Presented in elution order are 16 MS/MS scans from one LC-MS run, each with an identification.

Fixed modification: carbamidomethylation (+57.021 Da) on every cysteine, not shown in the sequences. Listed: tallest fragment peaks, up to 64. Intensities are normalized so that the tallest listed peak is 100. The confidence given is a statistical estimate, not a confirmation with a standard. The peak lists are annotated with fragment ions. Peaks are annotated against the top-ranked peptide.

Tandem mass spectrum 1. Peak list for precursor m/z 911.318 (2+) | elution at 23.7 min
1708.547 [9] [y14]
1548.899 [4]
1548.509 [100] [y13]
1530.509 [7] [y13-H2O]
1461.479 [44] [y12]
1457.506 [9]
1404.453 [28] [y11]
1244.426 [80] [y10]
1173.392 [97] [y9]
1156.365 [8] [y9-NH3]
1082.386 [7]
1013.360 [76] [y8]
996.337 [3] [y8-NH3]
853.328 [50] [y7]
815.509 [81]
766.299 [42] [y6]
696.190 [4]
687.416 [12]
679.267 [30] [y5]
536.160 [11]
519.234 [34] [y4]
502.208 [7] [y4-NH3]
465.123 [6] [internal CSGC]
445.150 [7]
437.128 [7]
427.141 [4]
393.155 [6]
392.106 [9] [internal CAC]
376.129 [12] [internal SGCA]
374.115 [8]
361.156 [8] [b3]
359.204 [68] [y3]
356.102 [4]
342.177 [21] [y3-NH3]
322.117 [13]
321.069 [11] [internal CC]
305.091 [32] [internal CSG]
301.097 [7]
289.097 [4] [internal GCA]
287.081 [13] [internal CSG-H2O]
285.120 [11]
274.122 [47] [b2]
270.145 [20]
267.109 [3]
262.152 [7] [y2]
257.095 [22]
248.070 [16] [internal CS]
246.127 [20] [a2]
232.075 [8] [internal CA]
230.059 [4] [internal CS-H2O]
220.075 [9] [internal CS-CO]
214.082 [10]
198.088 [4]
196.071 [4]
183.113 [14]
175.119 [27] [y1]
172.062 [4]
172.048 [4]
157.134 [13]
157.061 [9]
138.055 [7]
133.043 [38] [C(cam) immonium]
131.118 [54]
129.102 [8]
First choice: ICSGCACCSSCCPSR (0.99)
Modified residues: only the fixed ones; Molecular formula: C64H108N24O26S6; Protein's organism: Treponema denticola; Neutral mass: 1820.621 Da

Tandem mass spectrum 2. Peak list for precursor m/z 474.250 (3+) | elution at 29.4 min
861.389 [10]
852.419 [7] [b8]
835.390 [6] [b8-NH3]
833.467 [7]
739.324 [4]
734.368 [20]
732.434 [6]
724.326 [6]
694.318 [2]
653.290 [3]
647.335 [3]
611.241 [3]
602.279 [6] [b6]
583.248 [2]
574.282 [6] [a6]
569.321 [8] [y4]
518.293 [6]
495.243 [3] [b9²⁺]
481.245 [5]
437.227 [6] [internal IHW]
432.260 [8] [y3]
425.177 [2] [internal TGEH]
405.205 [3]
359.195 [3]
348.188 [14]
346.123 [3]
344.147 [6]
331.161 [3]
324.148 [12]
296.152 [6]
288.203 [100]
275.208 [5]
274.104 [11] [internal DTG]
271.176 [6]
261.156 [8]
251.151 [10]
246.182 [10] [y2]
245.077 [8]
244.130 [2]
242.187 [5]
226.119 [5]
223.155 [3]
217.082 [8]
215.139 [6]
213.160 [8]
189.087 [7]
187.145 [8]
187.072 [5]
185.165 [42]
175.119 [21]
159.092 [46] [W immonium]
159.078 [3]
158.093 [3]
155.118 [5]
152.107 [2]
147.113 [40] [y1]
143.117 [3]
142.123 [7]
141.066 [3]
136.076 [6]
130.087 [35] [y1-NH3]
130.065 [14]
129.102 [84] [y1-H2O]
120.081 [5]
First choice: KADTGEHIHWVK (0.99)
Modified residues: none; Molecular formula: C64H97N19O18; Protein's organism: Treponema denticola; Neutral mass: 1419.728 Da

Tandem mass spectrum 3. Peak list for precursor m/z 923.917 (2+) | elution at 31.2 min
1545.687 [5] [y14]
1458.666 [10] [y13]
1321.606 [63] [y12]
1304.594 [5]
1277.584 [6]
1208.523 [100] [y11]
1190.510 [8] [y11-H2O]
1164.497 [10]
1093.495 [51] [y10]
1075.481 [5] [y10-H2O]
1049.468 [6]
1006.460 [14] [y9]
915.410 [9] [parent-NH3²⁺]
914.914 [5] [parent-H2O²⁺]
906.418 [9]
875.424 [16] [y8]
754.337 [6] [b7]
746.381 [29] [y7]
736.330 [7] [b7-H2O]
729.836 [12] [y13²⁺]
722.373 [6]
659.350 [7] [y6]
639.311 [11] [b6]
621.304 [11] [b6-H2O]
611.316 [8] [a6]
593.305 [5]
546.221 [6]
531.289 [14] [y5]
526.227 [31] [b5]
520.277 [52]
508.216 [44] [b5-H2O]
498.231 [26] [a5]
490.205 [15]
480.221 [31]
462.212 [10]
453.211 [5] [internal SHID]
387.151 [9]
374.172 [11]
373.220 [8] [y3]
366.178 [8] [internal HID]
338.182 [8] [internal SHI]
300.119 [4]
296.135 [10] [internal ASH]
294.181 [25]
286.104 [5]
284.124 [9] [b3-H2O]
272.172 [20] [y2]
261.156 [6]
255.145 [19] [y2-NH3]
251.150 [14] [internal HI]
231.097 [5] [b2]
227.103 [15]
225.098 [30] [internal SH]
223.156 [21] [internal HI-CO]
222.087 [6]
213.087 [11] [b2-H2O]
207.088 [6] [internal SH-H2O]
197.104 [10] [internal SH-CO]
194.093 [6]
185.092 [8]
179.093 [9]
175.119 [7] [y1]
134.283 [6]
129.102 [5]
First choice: ETASHIDSMESQGTTPR (0.99)
Modified residues: none; Molecular formula: C73H119N23O31S; Protein's organism: Treponema denticola; Neutral mass: 1845.819 Da

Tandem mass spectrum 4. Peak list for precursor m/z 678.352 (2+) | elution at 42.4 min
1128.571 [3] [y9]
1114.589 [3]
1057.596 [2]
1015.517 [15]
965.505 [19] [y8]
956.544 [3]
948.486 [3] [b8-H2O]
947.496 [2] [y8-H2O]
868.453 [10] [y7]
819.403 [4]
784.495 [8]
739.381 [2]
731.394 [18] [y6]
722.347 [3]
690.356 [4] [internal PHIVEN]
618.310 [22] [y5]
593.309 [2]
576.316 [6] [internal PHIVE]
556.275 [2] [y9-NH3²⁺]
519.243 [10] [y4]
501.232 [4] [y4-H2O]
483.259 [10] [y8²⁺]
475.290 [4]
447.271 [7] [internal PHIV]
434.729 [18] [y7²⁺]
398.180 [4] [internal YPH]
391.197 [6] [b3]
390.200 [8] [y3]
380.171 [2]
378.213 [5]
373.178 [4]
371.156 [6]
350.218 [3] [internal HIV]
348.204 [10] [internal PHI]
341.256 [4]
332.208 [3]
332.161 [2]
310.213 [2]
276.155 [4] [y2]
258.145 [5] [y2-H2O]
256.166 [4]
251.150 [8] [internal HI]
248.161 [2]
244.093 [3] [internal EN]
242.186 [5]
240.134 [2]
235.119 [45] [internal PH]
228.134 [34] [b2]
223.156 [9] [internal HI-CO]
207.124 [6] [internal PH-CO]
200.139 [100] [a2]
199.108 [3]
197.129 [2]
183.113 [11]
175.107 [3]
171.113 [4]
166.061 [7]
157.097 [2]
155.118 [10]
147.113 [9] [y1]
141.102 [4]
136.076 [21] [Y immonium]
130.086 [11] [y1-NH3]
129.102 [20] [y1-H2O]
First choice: NIYPHIVENEK (0.99)
Modified residues: none; Molecular formula: C61H94N16O19; Protein's organism: Treponema denticola; Neutral mass: 1354.689 Da
Further peaks fit a co-eluting peptide: TTPTGDPVIVQTK (2+, m/z 678.87): y2 248.16, y4 475.29, y7 784.50, y9 956.54, y10 1057.60

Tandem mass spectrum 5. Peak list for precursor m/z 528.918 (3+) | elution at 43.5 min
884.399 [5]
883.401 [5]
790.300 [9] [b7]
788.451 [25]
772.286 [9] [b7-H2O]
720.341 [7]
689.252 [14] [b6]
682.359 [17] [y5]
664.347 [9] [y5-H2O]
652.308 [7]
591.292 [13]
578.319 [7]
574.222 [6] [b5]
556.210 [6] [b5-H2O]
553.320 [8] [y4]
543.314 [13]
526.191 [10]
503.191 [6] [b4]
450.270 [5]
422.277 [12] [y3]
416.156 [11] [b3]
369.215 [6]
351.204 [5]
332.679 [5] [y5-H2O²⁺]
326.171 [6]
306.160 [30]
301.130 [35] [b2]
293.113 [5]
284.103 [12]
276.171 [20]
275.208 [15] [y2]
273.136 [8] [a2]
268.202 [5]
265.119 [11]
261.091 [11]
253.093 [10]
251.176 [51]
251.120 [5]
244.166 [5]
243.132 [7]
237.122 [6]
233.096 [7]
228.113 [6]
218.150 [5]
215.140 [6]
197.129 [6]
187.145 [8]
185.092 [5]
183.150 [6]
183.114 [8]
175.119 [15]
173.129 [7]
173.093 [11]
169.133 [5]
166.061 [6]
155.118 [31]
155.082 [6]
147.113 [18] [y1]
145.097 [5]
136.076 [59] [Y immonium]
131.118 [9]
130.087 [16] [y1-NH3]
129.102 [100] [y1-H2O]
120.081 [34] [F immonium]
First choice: YHDSADTIEMFKK (0.99)
Modified residues: none; Molecular formula: C70H105N17O23S; Protein's organism: Treponema denticola; Neutral mass: 1583.732 Da

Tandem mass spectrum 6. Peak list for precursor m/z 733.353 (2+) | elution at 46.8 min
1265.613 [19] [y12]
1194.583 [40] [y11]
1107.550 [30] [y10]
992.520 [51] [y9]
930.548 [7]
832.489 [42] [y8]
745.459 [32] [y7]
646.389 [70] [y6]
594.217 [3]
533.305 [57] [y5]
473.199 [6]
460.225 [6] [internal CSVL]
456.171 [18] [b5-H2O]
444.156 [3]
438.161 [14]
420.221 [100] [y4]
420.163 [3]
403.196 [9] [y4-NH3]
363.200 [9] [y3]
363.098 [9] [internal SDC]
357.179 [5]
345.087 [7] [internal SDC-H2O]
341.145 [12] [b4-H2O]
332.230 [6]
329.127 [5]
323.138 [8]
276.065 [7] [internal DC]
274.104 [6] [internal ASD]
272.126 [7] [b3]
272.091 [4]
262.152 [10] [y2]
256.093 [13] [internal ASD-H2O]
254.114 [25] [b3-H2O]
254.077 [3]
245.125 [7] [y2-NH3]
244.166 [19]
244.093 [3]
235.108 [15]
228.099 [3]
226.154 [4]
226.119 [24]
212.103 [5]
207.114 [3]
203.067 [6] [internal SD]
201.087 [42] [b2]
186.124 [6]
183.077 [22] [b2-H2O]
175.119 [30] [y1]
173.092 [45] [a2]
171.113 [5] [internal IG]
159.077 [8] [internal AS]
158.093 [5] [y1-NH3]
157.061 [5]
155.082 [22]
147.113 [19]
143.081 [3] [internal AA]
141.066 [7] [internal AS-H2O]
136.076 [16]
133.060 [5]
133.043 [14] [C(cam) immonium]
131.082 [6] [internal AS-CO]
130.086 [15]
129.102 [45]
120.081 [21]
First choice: EAASDCSVLIGTSR (0.99)
Modified residues: only the fixed ones; Molecular formula: C58H100N18O24S; Protein's organism: Treponema denticola; Neutral mass: 1464.691 Da

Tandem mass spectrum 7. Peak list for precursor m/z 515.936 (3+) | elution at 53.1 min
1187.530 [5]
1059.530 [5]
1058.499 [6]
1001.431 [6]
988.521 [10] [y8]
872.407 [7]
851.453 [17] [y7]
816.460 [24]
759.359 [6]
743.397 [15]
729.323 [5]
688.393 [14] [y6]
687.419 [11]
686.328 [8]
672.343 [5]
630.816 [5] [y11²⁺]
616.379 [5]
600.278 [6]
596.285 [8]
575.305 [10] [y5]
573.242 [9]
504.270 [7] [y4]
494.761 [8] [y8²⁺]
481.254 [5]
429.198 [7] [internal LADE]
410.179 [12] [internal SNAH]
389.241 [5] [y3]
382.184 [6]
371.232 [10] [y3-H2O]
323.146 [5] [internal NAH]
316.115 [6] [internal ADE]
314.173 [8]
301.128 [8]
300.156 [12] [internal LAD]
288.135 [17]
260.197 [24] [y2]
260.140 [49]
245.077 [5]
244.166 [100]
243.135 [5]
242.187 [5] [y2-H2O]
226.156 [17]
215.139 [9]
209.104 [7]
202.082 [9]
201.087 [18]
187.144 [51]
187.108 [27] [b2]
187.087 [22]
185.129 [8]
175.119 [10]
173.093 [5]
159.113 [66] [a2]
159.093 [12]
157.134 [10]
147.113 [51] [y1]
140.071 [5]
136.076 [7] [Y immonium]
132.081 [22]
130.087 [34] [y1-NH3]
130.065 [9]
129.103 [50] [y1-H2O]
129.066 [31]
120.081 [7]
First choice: VSVSNAHYLADELK (0.99)
Modified residues: none; Molecular formula: C68H108N18O23; Protein's organism: Treponema denticola; Neutral mass: 1544.786 Da

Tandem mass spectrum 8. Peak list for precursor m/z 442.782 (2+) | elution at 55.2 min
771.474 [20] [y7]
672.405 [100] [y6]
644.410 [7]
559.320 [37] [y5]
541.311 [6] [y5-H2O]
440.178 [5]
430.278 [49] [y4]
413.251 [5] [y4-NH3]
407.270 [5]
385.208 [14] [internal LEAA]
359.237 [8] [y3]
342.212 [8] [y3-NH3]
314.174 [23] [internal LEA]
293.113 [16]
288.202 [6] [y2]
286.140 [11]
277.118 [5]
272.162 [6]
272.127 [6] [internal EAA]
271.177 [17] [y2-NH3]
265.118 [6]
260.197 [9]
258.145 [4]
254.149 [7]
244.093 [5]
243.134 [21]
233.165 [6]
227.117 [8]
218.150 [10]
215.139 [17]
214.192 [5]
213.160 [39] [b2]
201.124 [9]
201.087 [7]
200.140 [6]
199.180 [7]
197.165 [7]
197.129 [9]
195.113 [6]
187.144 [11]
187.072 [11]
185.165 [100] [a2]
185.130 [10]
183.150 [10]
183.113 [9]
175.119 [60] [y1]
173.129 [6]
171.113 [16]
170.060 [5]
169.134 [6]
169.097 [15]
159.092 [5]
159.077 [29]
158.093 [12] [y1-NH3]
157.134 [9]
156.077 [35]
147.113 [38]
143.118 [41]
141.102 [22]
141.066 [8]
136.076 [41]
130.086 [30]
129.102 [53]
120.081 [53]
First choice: IVLEAAIR (0.99)
Modified residues: none; Molecular formula: C40H73N11O11; Protein's organism: Treponema denticola; Neutral mass: 883.549 Da

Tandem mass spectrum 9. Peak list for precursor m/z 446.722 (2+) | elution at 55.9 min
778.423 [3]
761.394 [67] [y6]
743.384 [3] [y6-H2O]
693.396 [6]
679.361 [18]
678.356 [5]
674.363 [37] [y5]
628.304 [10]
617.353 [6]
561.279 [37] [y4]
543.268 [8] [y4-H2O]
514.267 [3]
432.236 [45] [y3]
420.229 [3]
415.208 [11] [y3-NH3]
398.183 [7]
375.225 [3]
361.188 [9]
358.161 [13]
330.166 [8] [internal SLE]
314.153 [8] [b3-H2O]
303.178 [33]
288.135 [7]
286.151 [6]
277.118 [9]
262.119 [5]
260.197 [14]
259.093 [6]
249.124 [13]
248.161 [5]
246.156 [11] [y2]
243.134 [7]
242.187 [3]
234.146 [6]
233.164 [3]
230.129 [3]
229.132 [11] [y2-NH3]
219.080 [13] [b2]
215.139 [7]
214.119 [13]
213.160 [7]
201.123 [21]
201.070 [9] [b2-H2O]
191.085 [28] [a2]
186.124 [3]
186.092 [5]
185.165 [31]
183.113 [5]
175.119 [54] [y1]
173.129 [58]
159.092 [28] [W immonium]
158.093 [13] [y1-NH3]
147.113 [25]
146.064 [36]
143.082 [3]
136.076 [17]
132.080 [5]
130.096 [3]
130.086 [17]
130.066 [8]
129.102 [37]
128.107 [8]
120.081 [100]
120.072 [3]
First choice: MSLEWAR (0.99)
Modified residues: none; Molecular formula: C39H61N11O11S; Protein's organism: Treponema denticola; Neutral mass: 891.429 Da

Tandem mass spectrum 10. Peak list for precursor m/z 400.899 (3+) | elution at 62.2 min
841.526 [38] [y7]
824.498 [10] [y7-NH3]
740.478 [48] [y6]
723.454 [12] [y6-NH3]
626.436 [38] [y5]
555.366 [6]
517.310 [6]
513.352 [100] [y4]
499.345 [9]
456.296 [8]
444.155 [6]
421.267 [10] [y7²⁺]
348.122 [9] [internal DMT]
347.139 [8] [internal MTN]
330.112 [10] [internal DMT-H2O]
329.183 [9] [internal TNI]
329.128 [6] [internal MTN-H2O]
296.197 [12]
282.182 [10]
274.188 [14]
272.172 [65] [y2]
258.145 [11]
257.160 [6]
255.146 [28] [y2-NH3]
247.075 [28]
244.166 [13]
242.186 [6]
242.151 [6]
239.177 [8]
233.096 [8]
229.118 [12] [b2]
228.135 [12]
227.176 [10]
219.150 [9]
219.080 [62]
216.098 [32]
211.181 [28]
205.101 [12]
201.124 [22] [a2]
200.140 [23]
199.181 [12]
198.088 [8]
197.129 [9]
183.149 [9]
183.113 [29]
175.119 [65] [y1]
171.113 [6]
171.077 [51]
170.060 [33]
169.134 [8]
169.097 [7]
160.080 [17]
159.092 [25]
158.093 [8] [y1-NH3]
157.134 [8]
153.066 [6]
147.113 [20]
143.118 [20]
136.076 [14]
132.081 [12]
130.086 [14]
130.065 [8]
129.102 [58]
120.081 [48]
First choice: LDMTNILKPR (0.99)
Modified residues: none; Molecular formula: C52H93N15O15S; Protein's organism: Treponema denticola; Neutral mass: 1199.675 Da

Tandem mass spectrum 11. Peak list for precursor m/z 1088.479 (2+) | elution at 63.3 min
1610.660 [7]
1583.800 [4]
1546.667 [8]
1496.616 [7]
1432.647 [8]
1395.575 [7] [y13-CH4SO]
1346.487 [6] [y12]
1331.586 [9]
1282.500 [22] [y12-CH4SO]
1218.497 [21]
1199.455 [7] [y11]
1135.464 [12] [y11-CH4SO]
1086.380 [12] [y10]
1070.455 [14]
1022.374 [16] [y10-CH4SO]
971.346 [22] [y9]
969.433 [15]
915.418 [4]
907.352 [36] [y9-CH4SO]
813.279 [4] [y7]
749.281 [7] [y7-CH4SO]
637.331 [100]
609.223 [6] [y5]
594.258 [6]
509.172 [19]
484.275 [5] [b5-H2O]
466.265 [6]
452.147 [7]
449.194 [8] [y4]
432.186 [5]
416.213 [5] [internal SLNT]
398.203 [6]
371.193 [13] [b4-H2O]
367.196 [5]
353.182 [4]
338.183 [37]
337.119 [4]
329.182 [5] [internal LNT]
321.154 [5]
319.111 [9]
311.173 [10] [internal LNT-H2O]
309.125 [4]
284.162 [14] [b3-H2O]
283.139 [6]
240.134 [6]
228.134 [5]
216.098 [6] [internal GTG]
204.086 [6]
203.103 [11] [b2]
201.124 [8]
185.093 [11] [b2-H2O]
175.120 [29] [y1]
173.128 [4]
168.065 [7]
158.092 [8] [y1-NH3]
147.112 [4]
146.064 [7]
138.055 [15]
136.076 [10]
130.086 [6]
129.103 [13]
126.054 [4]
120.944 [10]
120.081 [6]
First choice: TTVSLNTIM[Oxidation]IDGTGM[Oxidation]CGGCR (0.90)
Modified residues: oxidation on M9 and oxidation on M15; Molecular formula: C84H146N26O33S4; Protein's organism: Treponema denticola; Neutral mass: 2174.943 Da

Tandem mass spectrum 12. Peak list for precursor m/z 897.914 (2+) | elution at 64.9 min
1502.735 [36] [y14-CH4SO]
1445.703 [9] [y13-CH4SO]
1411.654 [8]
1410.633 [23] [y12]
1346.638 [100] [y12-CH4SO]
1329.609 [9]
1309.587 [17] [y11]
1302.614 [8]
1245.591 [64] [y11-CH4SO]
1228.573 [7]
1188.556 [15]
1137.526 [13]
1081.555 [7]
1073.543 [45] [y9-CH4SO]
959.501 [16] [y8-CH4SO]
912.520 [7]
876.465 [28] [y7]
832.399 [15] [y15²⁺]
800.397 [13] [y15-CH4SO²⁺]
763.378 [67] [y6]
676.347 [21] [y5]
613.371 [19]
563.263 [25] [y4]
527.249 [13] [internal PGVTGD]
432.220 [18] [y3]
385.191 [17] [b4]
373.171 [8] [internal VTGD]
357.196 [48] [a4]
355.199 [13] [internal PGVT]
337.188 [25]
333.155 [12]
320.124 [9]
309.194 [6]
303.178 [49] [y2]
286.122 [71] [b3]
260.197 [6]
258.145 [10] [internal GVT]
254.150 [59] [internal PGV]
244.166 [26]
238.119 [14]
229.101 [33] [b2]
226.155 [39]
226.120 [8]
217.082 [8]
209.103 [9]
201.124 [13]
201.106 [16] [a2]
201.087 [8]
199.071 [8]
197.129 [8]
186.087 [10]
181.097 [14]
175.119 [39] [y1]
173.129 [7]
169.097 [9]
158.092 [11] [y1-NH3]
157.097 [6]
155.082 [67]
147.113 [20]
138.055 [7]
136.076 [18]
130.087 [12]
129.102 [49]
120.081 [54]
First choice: MPGVTGDNM[Oxidation]ISLMEQR (0.99)
Modified residues: oxidation on M9; Molecular formula: C72H123N21O26S3; Protein's organism: Treponema denticola; Neutral mass: 1793.813 Da

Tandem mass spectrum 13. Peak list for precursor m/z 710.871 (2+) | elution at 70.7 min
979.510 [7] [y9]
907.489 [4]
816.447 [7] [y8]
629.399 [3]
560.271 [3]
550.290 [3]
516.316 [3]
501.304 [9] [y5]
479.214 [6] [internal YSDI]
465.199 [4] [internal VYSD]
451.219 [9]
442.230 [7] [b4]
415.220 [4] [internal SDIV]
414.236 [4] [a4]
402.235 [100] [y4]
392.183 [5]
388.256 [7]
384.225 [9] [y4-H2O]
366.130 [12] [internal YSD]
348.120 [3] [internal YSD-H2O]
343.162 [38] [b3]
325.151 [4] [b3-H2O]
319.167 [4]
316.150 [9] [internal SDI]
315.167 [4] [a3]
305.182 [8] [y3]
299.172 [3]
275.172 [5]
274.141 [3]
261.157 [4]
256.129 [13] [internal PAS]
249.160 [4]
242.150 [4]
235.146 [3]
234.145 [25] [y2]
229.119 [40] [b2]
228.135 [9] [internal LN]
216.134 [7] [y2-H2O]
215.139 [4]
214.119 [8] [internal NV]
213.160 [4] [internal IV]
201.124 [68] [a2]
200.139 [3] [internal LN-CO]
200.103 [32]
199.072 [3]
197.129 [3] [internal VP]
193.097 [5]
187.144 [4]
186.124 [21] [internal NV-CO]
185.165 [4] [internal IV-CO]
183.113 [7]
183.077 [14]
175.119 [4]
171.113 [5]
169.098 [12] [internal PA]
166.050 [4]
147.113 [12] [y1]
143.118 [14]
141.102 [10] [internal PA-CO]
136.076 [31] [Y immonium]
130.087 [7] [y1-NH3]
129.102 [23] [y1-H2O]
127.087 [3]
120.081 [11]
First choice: DLNVYSDIVPASK (0.99)
Modified residues: none; Molecular formula: C63H101N15O22; Protein's organism: Treponema denticola; Neutral mass: 1419.727 Da
Further peaks fit a co-eluting peptide: AQVTLYDIQLGAK (2+, m/z 710.40): b2 200.10, y3 275.17, b3 299.17, y4 388.26, y5 516.32, y6 629.40, y8 907.49

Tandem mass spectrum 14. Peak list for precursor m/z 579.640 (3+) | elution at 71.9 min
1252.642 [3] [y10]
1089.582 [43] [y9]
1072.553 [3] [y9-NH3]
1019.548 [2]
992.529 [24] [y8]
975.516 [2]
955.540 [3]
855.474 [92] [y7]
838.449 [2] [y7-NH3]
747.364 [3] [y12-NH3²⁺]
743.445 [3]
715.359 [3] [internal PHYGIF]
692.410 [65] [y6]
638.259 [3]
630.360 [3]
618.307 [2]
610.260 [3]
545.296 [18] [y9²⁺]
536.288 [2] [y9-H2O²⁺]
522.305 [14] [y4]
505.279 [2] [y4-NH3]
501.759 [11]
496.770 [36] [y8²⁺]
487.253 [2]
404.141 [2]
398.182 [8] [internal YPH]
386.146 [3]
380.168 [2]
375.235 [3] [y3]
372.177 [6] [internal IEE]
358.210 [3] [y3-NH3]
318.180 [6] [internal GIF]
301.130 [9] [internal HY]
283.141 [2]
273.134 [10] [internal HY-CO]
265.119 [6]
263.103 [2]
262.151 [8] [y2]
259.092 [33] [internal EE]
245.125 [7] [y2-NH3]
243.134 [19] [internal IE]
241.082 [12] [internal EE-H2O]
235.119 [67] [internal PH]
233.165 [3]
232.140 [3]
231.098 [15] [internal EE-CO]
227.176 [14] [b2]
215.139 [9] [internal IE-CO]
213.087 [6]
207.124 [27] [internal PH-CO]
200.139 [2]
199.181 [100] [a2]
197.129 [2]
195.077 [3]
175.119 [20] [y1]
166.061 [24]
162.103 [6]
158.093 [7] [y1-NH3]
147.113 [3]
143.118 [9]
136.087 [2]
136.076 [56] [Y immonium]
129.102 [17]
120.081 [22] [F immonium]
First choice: LIEEYPHYGIFLSR (0.99)
Modified residues: none; Molecular formula: C83H121N19O22; Protein's organism: Treponema denticola; Neutral mass: 1735.898 Da

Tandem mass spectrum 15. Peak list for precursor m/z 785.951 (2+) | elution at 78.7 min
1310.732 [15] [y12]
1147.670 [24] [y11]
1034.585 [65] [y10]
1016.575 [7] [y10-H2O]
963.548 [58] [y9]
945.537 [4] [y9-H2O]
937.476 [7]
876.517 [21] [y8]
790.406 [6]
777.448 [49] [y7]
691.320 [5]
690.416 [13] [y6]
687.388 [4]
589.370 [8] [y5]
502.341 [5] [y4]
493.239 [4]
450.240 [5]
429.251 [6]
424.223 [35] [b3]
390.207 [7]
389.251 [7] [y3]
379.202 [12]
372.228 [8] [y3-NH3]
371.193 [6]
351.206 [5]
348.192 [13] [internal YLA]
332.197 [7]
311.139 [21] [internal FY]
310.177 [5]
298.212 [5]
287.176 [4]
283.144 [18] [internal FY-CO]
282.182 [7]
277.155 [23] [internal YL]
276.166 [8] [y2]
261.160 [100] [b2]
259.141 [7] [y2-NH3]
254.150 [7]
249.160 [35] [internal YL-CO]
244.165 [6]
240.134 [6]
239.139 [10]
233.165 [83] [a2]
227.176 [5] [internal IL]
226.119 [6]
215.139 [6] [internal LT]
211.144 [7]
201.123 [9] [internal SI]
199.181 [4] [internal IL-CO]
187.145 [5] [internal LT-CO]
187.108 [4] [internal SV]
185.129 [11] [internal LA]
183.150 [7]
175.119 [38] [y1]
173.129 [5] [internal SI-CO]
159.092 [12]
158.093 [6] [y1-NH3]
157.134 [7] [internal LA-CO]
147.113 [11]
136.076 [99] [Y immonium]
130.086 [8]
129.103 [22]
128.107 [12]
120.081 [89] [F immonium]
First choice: LFYLASVSTSILTR (0.90)
Modified residues: none; Molecular formula: C73H119N17O21; Protein's organism: Treponema denticola; Neutral mass: 1569.887 Da

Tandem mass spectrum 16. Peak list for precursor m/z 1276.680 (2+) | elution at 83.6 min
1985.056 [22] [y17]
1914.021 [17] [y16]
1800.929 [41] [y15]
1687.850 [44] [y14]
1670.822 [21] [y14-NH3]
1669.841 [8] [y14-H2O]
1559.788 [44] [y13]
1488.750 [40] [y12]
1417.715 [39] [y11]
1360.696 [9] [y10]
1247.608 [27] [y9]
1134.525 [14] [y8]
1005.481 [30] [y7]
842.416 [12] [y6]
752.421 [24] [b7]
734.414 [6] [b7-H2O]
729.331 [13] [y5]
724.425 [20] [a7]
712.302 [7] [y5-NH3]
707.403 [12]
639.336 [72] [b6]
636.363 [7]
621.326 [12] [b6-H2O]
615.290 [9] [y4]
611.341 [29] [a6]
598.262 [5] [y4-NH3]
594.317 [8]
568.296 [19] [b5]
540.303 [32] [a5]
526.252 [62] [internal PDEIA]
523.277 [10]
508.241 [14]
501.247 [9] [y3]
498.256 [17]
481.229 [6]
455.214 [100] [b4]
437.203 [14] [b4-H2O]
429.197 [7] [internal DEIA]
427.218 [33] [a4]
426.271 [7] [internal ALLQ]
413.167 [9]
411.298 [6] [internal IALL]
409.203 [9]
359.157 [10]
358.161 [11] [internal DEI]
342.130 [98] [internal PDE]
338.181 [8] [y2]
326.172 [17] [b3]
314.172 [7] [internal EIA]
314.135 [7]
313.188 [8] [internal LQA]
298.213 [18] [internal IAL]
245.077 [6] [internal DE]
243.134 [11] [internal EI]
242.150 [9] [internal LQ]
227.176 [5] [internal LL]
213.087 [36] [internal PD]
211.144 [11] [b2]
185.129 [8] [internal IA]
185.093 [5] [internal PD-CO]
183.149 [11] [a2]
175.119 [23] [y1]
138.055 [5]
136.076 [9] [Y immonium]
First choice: LPDEIALLQAAGILEYLNNYYR (0.99)
Modified residues: none; Molecular formula: C118H182N28O35; Protein's organism: Treponema denticola; Neutral mass: 2551.345 Da

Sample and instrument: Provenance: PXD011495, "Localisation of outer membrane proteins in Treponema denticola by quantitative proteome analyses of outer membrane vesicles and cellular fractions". The sample comes from Treponema denticola ATCC 35405. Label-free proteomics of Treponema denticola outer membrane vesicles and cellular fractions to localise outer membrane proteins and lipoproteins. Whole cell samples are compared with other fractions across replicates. Conditions of this sample: strain: ATCC 35405. The digestion used trypsin. Spectra were acquired by HCD fragmentation; the instrument was Q Exactive.